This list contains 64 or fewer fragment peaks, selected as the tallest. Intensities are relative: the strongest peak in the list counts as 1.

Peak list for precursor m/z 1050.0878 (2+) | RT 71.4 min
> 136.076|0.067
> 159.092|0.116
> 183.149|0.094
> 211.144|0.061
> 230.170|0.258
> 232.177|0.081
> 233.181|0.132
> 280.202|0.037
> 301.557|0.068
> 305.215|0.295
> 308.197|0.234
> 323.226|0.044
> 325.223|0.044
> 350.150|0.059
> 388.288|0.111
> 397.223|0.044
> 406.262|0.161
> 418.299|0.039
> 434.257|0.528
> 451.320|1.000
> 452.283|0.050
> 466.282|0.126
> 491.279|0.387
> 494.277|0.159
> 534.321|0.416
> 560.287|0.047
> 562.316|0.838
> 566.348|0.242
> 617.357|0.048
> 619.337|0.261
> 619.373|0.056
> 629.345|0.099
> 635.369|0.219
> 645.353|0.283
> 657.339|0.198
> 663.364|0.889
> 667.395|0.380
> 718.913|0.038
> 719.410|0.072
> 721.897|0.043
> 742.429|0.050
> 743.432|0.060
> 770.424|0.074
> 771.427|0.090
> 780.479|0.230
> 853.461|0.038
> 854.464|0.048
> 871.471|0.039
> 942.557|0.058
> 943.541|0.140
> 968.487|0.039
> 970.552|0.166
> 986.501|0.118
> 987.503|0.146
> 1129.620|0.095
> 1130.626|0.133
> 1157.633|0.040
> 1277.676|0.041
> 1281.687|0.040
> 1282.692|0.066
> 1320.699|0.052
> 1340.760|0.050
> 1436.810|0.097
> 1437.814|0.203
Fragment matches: 451.320 [y1]; 566.348 [y2]; 667.395 [y3]; 780.479 [y4]; 943.541 [y5]; 1129.620 [y6]; 1436.810 [y9]; 718.913 [y9(2+)]; 434.257 [b1]; 491.279 [b2]; 562.316 [b3]; 663.364 [b4]; 970.552 [b7]; 645.353 [b4-H2O]; 406.262 [a1]; 534.321 [a3]; 635.369 [a4]; 942.557 [a7]; 183.149 [internal PI-CO]; 211.144 [internal PI]; 308.197 [internal PPI]; 350.150 [internal WY]; 397.223 [internal PIW]; 494.277 [internal PPIW]; 560.287 [internal PIWY]; 657.339 [internal PPIWY]; 770.424 [internal PPIWYL]; 136.076 [imm. Y]; 159.092 [imm. W]; 305.215 [tag ion]; 1130.626 [y6 13C]
Peptide call: (tmtpro)-EGATPPIWYLTDK(tmtpro)
Reliability: 99%
Modifications: a TMTpro tag on the N-terminus and a TMTpro tag on K13
Formula: C86[13C]14H153N17[15N]4O27
Explained intensity: 74%
Bonds covered: 10 of 12
From protein: Double-stranded RNA-specific adenosine deaminase (Adar, P55266)
Position in protein: 296-308
Species: Rattus norvegicus
Precursor neutral mass: 2098.161 Da
Order not fixed by the main ion series: P5-I7

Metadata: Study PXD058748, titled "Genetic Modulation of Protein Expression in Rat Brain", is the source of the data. The sample was sourced from Rattus norvegicus. Experimental condition: material: whole brain. Proteins were digested with trypsin. Note that the data were acquired on Orbitrap Fusion with HCD fragmentation.